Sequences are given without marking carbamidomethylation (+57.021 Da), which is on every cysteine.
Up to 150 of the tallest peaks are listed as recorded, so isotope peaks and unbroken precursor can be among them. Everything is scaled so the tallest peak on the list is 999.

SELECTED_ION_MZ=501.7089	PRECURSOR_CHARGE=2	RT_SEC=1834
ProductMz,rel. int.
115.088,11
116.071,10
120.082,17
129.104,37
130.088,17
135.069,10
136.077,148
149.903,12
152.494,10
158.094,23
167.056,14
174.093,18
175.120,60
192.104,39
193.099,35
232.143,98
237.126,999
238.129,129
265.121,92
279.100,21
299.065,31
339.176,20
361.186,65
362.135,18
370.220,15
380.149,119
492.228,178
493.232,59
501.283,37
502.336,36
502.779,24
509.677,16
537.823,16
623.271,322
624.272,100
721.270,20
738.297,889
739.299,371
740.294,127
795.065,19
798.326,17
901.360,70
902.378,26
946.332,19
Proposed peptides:
1) TYDMMEGR | very high
Mods: none
Intensity explained: 86%
Cleavages seen: 7 of 7
From protein: Nuclear receptor corepressor 2 (NCOR2, Q9Y618)
Organism: Homo sapiens
Fragment annotation:
175.120  y1
232.143  y2
361.186  y3
492.228  y4
623.271  y5
738.297  y6
901.360  y7
265.121  b2
380.149  b3
158.094  y1-NH3
721.270  y6-NH3
362.135  b3-H2O
237.126  a2
279.100  int. YD
136.077  immonium Y
238.129  a2 iso1
493.232  y4 iso1
624.272  y5 iso1
739.299  y6 iso1

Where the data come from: organism=Homo sapiens. Proteins were subjected to digestion with trypsin. Fragmentation type: HCD.